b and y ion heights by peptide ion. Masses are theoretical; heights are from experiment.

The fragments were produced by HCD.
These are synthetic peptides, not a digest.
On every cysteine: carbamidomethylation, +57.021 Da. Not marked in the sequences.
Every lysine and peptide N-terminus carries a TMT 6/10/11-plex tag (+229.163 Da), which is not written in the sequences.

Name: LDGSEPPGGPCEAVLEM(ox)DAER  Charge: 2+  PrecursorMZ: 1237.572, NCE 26
175.119=8 [y(1)]
304.162=2 [y(2)]
343.254=6 [b(1)]
375.199=20 [y(3)]
458.281=43 [b(2)]
515.303=2 [b(3)]
602.335=7 [b(4)]
637.261=7 [y(5)]
731.377=100 [b(5)]
766.304=3 [y(6)]
828.430=8 [b(6)]
872.387=19 [y(16)^2]
879.388=5 [y(7)]
978.456=3 [y(8)]
982.504=4 [b(8)]
1039.526=5 [b(9)]
1049.493=4 [y(9)]
1425.652=2 [b(12)]
1435.619=2 [y(12)]
1492.641=2 [y(13)]
1549.662=2 [y(14)]
1595.757=2 [b(14)]
1646.715=2 [y(15)]
1743.768=15 [y(16)]

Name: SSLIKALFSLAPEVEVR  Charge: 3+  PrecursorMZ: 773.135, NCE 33
175.119=35 [y(1)]
274.187=70 [y(2)]
317.202=10 [b(1)]
364.701=4 [y(6)^2]
403.230=4 [y(3)]
404.234=9 [b(2)]
494.334=37 [b(5)^2]
502.298=25 [y(4)]
517.318=15 [b(3)]
529.852=52 [b(6)^2]
586.394=77 [b(7)^2]
630.402=12 [b(4)]
659.929=49 [b(8)^2]
703.445=60 [b(9)^2]
728.394=53 [y(6)]
759.987=42 [b(10)^2]
795.505=100 [b(11)^2]
799.431=31 [y(7)]
844.032=1 [b(12)^2]
844.501=13 [y(13)^2]
901.043=8 [y(14)^2]
908.553=23 [b(13)^2]
912.515=16 [y(8)]
957.585=5 [y(15)^2]
958.087=11 [b(14)^2]
987.660=4 [b(5)]
999.547=32 [y(9)]
1001.101=9 [y(16)^2]
1022.608=24 [b(15)^2]
1058.697=3 [b(6)]
1072.143=9 [b(16)^2]
1146.615=37 [y(10)]
1171.781=2 [b(7)]
1259.699=15 [y(11)]
1318.850=2 [b(8)]
1330.737=14 [y(12)]
1405.882=2 [b(9)]
1518.966=2 [b(10)]
1590.003=6 [b(11)]
1687.994=1 [y(13)]

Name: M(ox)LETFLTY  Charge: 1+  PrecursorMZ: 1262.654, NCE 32
182.081=1 [y(1)]
283.129=5 [y(2)]
377.206=55 [b(1)]
490.290=28 [b(2)]
619.332=77 [b(3)]
720.380=85 [b(4)]
867.448=100 [b(5)]
980.532=74 [b(6)]
1081.580=29 [b(7)]

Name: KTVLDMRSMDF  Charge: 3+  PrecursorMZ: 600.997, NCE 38
166.086=15 [y(1)]
281.113=9 [y(2)]
294.218=10 [b(1)^2]
344.742=15 [b(2)^2]
394.276=19 [b(3)^2]
450.818=16 [b(4)^2]
508.331=100 [b(5)^2]
573.852=8 [b(6)^2]
587.428=3 [b(1)]
786.327=35 [y(6)]
901.354=3 [y(7)]
1014.438=4 [y(8)]
1015.655=2 [b(5)]
1113.507=1 [y(9)]
1214.554=3 [y(10)]

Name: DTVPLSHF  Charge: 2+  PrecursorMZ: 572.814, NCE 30
166.086=22 [y(1)]
303.145=78 [y(2)]
345.197=32 [b(1)]
390.177=33 [y(3)]
446.245=15 [b(2)]
490.274=49 [b(7)^2]
545.313=100 [b(3)]
600.314=19 [y(5)]
642.366=9 [b(4)]
755.450=50 [b(5)]
842.482=95 [b(6)]

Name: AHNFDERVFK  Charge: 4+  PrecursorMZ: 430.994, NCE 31
219.637=44 [b(2)^2]
262.176=1 [y(2)^2]
276.658=42 [b(3)^2]
301.207=47 [b(1)]
350.192=4 [b(4)^2]
367.188=2 [b(7)^3]
376.276=26 [y(1)]
389.760=15 [y(4)^2]
407.706=15 [b(5)^2]
438.266=63 [b(2)]
454.282=100 [y(5)^2]
472.227=3 [b(6)^2]
474.256=2 [y(9)^3]
511.795=51 [y(6)^2]
523.344=24 [y(2)]
552.309=11 [b(3)]
585.329=40 [y(7)^2]
622.413=11 [y(3)]
642.351=36 [y(8)^2]
814.405=2 [b(5)]

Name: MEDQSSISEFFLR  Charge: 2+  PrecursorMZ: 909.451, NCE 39
175.119=96 [y(1)]
288.203=19 [y(2)]
361.211=50 [b(1)]
435.271=13 [y(3)]
490.253=39 [b(2)]
582.340=55 [y(4)]
605.280=100 [b(3)]
711.382=7 [y(5)]
733.339=30 [b(4)]
798.414=14 [y(6)]
820.371=22 [b(5)]
907.403=49 [b(6)]
998.531=16 [y(8)]
1020.487=18 [b(7)]
1085.563=17 [y(9)]
1107.519=17 [b(8)]
1213.621=80 [y(10)]
1236.562=32 [b(9)]
1328.648=23 [y(11)]
1383.630=15 [b(10)]
1457.691=18 [y(12)]
1530.698=7 [b(11)]
1643.782=13 [b(12)]

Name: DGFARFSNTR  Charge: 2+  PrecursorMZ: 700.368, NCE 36
175.119=26 [y(1)]
276.167=3 [y(2)]
345.197=16 [b(1)]
388.716=2 [b(5)^2]
390.210=1 [y(3)]
402.219=3 [b(2)]
477.242=4 [y(4)]
505.766=1 [b(7)^2]
528.273=100 [y(9)^2]
549.287=5 [b(3)]
562.788=2 [b(8)^2]
613.312=8 [b(9)^2]
620.324=5 [b(4)]
624.310=10 [y(5)]
776.425=2 [b(5)]
1010.526=1 [b(7)]
1055.538=5 [y(9)]
1124.569=2 [b(8)]
1225.616=15 [b(9)]

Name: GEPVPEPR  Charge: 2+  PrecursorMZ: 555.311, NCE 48
175.119=60 [y(1)]
272.172=100 [y(2)]
287.192=18 [b(1)]
416.234=48 [b(2)]
498.267=5 [y(4)]
513.287=28 [b(3)]
612.355=24 [b(4)]
694.388=11 [y(6)]
838.451=3 [b(6)]

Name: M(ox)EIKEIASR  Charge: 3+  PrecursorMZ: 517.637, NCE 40
175.119=100 [y(1)]
262.151=11 [y(2)]
333.188=16 [y(3)]
377.206=3 [b(1)]
446.272=54 [y(4)]
466.790=18 [y(6)^2]
488.799=11 [b(4)^2]
506.248=9 [b(2)]
523.332=41 [y(7)^2]
553.320=23 [b(5)^2]
575.315=18 [y(5)]
587.853=62 [y(8)^2]
609.862=9 [b(6)^2]
645.381=6 [b(7)^2]
932.573=5 [y(6)]